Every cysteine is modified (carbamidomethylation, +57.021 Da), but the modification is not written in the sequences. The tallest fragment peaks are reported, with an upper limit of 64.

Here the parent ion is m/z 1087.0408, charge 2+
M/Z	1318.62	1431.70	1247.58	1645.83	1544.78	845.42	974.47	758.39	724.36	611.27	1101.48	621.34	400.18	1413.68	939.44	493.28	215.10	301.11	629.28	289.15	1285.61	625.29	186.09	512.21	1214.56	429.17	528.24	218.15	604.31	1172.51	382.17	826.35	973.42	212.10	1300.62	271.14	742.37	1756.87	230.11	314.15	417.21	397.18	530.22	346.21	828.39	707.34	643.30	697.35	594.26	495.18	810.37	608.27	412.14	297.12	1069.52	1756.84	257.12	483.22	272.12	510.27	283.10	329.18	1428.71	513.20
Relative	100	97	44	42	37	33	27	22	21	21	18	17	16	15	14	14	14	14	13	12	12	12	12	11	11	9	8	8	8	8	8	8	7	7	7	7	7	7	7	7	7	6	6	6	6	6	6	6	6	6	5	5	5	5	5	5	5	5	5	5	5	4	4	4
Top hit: VDGQQTIIACIESHQFQAK
Probability: 99%
Modified residues: only the fixed ones
Theoretical neutral mass: 2172.0634 Da
Matched intensity: 75%
Backbone bonds with an ion: 15 of 18
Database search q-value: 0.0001
Taxon: Rattus norvegicus
Measured neutral mass: 2172.067 Da
Order taken from the database: V1-D2, C10-I11, A18-K19
Assignments:
ion	m/z
internal GQ	186.09
internal QT-H2O	212.10
b2	215.10
y2	218.15
internal QT	230.11
internal QQ	257.12
b3	272.12
internal DGQ	301.11
internal GQQ	314.15
y3-NH3	329.18
y3	346.21
b4-H2O	382.17
b4	400.18
internal DGQQ	429.17
y4	493.28
b5	528.24
y5-NH3	604.31
b6-H2O	611.27
y5	621.34
b6	629.28
b7-H2O	724.36
b7	742.37
y6	758.39
y7-NH3	828.39
y7	845.42
y8	974.47
y10	1247.58
y11-H2O	1300.62
y11	1318.62
y12-H2O	1413.68
y12	1431.70
y13	1544.78
y14	1645.83
y15-NH3	1756.87

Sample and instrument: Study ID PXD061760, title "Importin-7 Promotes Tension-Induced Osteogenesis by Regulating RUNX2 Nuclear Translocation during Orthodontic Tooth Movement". Organism(s): Rattus norvegicus. The sample: material: bone marrow mesenchymal stem cells (lysate); pull-down: IgG control; extract: immunoprecipitate. The peptides come from proteins digested with trypsin. Note that the instrument was Q Exactive. The software merged each recognised isotope cluster into one peak at charge 1.